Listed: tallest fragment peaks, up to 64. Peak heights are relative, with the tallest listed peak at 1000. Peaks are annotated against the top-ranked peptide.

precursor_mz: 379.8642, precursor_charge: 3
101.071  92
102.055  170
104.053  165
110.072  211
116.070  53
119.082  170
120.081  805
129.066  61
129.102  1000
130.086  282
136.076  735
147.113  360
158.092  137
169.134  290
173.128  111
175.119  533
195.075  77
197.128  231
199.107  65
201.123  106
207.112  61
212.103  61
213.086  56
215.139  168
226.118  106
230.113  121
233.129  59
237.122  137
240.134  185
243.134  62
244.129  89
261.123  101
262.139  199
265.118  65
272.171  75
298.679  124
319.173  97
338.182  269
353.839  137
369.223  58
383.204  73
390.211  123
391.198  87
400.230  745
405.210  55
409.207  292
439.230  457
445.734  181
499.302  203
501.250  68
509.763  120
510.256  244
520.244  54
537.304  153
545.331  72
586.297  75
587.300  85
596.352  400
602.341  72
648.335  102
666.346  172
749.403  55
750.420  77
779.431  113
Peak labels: 147.113 (y1 +K) | 262.139 (y2 +D) | 409.207 (y3 +F) | 537.304 (y4 +K) | 666.346 (y5 +E) | 779.431 (y6 +L) | 230.113 (b2 +TQ) | 129.102 (y1-H2O) | 130.086 (y1-NH3) | 244.129 (y2-H2O) | 391.198 (y3-H2O) | 648.335 (y5-H2O) | 445.734 (y7-H2O 2+) | 509.763 (y8-H2O 2+) | 510.256 (y8-NH3 2+) | 212.103 (b2-H2O) | 213.086 (b2-NH3) | 405.210 (internal EKF) | 520.244 (internal EKFD) | 101.071 (immonium Q) | 102.055 (immonium E) | 120.081 (immonium F)
Top candidate: TQELEKFDK - 99%
Elemental formula: C50H80N12O18; Mass error: -0.5 ppm; Explained intensity: 40%; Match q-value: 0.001; Protein: Thymosin beta (DPMN_113171, A0A9D4KH13); Measured neutral mass: 1136.571 Da; Peptide ends: one end was not made by the enzyme

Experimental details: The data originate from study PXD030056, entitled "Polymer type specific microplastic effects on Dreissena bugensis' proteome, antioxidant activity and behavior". The sample is from Dreissena rostriformis bugensis. Recorded for this sample: material: digestive gland. Peptides were produced with trypsin as the protease. The instrument used was Q Exactive HF-X.